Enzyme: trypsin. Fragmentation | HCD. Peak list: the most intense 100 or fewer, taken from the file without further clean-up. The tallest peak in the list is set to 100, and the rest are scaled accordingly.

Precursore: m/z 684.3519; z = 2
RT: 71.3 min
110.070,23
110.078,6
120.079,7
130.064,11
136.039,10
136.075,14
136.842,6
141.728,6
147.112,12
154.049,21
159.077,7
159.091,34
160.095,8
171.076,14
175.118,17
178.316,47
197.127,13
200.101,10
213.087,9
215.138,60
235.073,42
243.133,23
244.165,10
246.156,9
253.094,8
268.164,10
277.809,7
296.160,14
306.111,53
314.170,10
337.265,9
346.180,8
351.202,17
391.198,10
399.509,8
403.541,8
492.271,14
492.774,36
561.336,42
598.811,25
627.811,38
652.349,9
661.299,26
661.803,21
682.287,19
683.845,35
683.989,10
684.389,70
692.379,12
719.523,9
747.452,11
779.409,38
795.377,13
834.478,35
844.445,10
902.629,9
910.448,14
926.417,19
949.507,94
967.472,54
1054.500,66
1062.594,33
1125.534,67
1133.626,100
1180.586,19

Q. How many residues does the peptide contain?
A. Number of residues: 12.

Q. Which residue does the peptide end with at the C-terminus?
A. Arginine, symbol R.

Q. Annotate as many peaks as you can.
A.
175.118  y1
246.156  y2
747.452  y6
834.478  y7
949.507  y8
1062.594  y9
1133.626  y10
235.073  b2
306.111  b3
171.076  b2-CH4SO
652.349  p-CH4SO^2+
120.079  Imm-F

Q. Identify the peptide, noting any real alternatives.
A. SM[Oxidation]ALDSFQLLAR [99%]
Likely co-fragmented peptide: ELASGMSMPIGFK, charge 2, m/z 684.34; its peaks: y1 147.112, b2 243.133, b3 314.170, y3 351.202, y5 561.336, y6 692.379, y7 779.409, y8 910.448, y9 967.472, y10 1054.500, y11 1125.534